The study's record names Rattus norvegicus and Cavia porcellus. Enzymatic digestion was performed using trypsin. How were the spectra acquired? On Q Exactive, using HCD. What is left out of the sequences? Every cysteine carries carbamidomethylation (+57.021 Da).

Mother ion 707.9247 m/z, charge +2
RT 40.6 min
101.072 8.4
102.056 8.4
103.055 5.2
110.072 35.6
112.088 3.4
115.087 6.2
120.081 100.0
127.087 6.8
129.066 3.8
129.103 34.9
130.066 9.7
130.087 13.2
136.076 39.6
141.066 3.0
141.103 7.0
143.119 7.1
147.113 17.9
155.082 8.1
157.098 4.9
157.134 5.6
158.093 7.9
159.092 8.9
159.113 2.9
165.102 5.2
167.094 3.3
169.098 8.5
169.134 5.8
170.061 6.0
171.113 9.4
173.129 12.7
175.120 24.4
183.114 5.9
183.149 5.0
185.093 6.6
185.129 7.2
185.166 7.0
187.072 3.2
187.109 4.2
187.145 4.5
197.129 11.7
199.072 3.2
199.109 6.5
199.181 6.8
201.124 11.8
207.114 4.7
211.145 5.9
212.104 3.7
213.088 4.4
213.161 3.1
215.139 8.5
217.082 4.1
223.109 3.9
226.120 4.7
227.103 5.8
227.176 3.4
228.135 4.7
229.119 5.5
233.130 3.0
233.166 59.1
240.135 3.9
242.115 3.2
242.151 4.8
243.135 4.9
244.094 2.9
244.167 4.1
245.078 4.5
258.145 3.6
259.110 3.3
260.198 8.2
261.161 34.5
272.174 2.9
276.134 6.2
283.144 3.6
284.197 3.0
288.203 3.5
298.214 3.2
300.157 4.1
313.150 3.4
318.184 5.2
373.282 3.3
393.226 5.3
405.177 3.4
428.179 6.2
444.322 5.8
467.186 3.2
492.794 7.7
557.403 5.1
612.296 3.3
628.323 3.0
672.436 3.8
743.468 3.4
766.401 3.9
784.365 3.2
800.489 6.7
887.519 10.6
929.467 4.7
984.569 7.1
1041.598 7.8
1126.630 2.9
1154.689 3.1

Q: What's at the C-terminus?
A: Lysine (K).

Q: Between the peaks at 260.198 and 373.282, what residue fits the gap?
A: Subtraction gives 113.084, which matches the residue mass of leucine or isoleucine (L/I) (113.084).

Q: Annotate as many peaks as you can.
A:
immonium F 120.081
y(1)-H2O 129.103
y(1)-NH3 130.087
y(1) 147.113
a(2) 233.166
int GPS 242.115
int GAD 244.094
y(2) 260.198
b(2) 261.161
int IAL 298.214
int ADI 300.157
int PSGA 313.150
int FLG 318.184
y(3) 373.282
int PSGAD 428.179
y(4) 444.322
y(10)++ 492.794
y(5) 557.403
y(6) 672.436
y(7) 743.468
y(8) 800.489
y(9) 887.519
y(10) 984.569
y(11) 1041.598
y(12) 1154.689

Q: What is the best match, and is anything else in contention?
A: LFLGPSGADIALLK (confidence 0.99)

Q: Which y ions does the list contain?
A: y1, y2, y3, y4, y5, y6, y7, y8, y9, y10, y11 and y12.

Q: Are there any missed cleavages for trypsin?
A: It has none.